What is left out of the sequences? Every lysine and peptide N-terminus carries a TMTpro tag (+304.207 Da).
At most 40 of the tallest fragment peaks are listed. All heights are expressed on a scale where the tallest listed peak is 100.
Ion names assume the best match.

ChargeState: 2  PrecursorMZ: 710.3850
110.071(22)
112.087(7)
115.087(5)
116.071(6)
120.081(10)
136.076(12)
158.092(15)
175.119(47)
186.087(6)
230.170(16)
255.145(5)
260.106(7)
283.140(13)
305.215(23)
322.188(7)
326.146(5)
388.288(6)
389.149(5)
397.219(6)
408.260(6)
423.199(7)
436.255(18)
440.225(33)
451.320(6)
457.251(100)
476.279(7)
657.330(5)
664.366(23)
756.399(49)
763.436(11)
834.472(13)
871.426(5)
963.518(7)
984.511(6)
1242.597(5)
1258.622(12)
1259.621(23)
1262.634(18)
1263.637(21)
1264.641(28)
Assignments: 112.087 [imm R-NH3], 158.092 [y1-NH3], 175.119 [y1], 186.087 [internal-GQ], 283.140 [internal-PGQ], 305.215 [tag ion], 408.260 [a1], 436.255 [b1], 440.225 [y4-NH3], 457.251 [y4], 657.330 [y6], 664.366 [b3], 756.399 [y7], 763.436 [b4], 834.472 [b5], 871.426 [y8], 963.518 [b6], 984.511 [y9]
Best hit: MIDVAEPGQR
Probability: 99%
Modified residues: only the fixed ones | Molecular formula: C54[13C]7H103N15[15N]2O19S | Calculated mass: 1418.7512 Da | Precursor error: +3.0 ppm | Share of listed intensity explained: 62% | From protein: Pumilio homolog 1 (PUM1, Q14671) | Organism: Homo sapiens | Observed mass: 1418.755 Da | Residues whose order the peaks leave open: P7-Q9

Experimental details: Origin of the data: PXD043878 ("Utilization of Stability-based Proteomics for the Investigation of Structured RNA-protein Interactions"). Taxon: Homo sapiens. Sample conditions: strain: LNCaP; material: nuclear lysate. Proteins were proteolysed with trypsin. Precursors were fragmented using HCD; instrument: Orbitrap Exploris 480.